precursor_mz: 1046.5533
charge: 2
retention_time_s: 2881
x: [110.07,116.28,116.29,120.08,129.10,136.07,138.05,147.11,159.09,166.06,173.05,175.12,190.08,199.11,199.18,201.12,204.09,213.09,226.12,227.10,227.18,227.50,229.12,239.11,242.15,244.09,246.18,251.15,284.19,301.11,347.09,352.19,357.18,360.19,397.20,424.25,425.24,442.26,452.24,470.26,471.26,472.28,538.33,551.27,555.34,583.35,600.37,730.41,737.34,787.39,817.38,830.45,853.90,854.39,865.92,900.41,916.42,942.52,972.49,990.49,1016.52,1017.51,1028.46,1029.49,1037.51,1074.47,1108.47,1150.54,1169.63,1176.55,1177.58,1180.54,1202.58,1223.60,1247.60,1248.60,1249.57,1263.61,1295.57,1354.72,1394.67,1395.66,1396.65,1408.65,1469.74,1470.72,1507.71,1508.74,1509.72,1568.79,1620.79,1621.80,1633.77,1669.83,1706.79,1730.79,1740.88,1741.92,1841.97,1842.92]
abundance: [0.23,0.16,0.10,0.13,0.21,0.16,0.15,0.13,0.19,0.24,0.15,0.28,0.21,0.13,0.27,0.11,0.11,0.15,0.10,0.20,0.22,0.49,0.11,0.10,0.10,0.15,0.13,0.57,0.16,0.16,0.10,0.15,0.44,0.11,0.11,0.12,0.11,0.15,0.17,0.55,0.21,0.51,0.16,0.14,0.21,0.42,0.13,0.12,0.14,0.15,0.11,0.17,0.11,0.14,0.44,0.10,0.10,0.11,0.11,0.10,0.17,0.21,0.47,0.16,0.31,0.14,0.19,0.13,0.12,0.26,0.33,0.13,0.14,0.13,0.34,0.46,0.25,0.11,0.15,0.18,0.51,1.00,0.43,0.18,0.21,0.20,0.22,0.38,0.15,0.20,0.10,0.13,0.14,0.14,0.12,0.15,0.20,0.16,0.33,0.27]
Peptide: IHTATVDNANLLLQIDNAR - 0.90
Modified residues: none; Elemental formula: C89H150N28O30; Precursor error: -7.3 ppm; Explained intensity: 13%; Cleavages seen: 8 of 18; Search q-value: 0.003; Measured neutral mass: 2091.092 Da
Ions assigned: immonium H = 110.07 | y1 = 175.12 | b2 = 251.15 | b3 = 352.19 | y3 = 360.19 | y8 = 942.52 | b10 = 1037.51 | y12 = 1354.72 | y13 = 1469.74 | y16 = 1740.88 | y17 = 1841.97

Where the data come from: The sample was prepared from Bos taurus. Conditions of this sample: strain: Holstein; material: rumen epithelium. Digest: trypsin. The instrument was Q Exactive HF, and the fragmentation method was HCD.